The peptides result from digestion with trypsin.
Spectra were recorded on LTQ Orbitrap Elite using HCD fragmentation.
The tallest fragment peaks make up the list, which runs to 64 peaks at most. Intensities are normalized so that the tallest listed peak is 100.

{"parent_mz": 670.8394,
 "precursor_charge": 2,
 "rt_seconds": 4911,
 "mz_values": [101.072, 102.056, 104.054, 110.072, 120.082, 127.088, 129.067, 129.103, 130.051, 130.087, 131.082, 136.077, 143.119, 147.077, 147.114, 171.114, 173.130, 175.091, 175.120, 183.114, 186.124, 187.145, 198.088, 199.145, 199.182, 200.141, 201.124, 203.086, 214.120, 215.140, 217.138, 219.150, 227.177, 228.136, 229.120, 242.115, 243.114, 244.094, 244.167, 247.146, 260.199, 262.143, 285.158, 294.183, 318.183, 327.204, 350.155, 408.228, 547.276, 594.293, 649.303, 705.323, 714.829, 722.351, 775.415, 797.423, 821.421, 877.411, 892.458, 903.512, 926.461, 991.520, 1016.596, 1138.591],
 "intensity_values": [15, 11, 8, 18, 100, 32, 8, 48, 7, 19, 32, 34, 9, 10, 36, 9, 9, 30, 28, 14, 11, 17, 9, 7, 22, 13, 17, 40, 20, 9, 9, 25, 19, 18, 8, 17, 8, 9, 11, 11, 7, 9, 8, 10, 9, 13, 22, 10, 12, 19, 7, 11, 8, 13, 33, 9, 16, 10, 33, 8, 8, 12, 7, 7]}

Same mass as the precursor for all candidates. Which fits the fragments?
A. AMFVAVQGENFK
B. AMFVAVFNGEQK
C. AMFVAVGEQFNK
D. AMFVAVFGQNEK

A, namely AMFVAVQGENFK.

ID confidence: 99%
Marked peaks: [(120.082, "imm. F"), (129.103, "y1-H2O"), (203.086, "b2"), (147.114, "y1"), (892.458, "y8"), (175.091, "a2"), (350.155, "b3"), (130.087, "y1-NH3"), (594.293, "y5"), (821.421, "y7"), (101.072, "imm. Q"), (722.351, "y6"), (991.520, "y9"), (705.323, "y6-NH3"), (102.056, "imm. E"), (294.183, "y2"), (408.228, "y3"), (318.183, "FVA internal"), (285.158, "VQG internal"), (104.054, "imm. M"), (1138.591, "y10")]